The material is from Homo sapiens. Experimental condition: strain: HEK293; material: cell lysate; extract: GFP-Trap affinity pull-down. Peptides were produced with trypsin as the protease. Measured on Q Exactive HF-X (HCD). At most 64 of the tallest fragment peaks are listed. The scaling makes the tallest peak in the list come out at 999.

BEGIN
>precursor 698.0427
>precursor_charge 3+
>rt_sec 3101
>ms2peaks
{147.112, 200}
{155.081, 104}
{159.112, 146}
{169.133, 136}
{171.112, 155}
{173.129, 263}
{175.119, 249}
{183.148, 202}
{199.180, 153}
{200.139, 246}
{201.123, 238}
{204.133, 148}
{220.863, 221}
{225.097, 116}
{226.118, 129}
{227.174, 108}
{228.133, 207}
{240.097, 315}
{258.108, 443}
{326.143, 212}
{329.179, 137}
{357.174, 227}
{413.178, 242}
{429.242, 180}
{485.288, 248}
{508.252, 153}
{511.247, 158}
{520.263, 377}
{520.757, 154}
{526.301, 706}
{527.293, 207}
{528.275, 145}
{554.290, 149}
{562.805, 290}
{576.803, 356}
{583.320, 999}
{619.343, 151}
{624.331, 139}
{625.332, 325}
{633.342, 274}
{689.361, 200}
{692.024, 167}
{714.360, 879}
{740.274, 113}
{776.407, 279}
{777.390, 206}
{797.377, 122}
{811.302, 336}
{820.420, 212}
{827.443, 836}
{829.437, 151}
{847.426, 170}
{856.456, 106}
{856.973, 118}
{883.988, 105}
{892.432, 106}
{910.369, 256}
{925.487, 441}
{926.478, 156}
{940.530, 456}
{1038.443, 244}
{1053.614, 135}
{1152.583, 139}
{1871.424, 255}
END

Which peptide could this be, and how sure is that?
STHSLVGDKNIILMGPPGAGK 0.99

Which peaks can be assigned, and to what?
ion	m/z
y1	147.112
internal GP	155.081
internal SL-28	173.129
internal II-28	199.180
internal NI-28	200.139
internal SL	201.123
y2	204.133
internal HS	225.097
internal PGA	226.118
internal II	227.174
internal NI	228.133
b3	326.143
b4	413.178
y5	429.242
b5-18	508.252
b10-18(2+)	511.247
b10(2+)	520.263
y6	526.301
b11(2+)	576.803
y7	583.320
b12-18(2+)	624.331
b6	625.332
b12(2+)	633.342
y8	714.360
b8	797.377
y9	827.443
y18(2+)	883.988
b9	925.487
y10	940.530
y11	1053.614
b11	1152.583

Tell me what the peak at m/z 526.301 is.
m/z 526.301, ion y6, the last 6 residues (PPGAGK), charge 1+.